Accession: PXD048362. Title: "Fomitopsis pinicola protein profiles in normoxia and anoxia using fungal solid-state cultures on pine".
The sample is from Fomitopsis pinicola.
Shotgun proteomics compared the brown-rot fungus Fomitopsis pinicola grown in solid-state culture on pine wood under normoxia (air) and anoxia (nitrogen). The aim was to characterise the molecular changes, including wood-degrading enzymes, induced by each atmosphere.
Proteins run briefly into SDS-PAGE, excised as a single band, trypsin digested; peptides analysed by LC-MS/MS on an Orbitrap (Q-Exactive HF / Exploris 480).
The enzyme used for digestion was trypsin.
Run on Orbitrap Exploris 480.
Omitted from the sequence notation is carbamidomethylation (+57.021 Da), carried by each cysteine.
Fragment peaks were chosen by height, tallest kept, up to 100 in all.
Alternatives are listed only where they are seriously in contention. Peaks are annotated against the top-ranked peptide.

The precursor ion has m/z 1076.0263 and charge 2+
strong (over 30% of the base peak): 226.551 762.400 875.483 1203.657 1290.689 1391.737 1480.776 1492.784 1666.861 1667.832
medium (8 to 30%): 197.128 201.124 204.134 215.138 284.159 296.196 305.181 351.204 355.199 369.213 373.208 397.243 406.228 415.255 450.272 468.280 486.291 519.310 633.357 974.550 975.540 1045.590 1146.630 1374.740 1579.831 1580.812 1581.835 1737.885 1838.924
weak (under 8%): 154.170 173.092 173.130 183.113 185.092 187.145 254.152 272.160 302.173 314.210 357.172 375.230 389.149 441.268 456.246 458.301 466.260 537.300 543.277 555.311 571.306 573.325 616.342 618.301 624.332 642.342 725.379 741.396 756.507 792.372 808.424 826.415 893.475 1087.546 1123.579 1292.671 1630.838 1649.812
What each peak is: 375.230 (y3); 389.149 (b4-H2O); 762.400 (y6-NH3); 875.483 (y7-H2O); 893.475 (y7); 1123.579 (y9); 1480.776 (y12); 1581.835 (y13)
Best candidate: TMSSYTPFLTENLYQSLR
Estimated probability: 90%
Lower-ranked matches: none
Modifications: none; Monoisotopic mass: 2150.0354 Da; Precursor neutral mass: 2150.038 Da; Residues the ladder does not order: T1-Y5, P7-L9, T10-E11, N12-Q15, S16-R18
Likely co-fragmented peptide: LTVTASSTTSGTAVIENLTTGK (2+), giving 204.134 (y2); 215.138 (b2); 305.181 (y3); 406.228 (y4); 415.255 (b4); 486.291 (b5); 519.310 (y5); 573.325 (b6); 633.357 (y6); 974.550 (y9); 1045.590 (y10); 1146.630 (y11); 1203.657 (y12); 1290.689 (y13); 1391.737 (y14); 1492.784 (y15); 1737.885 (y18); 1838.924 (y19)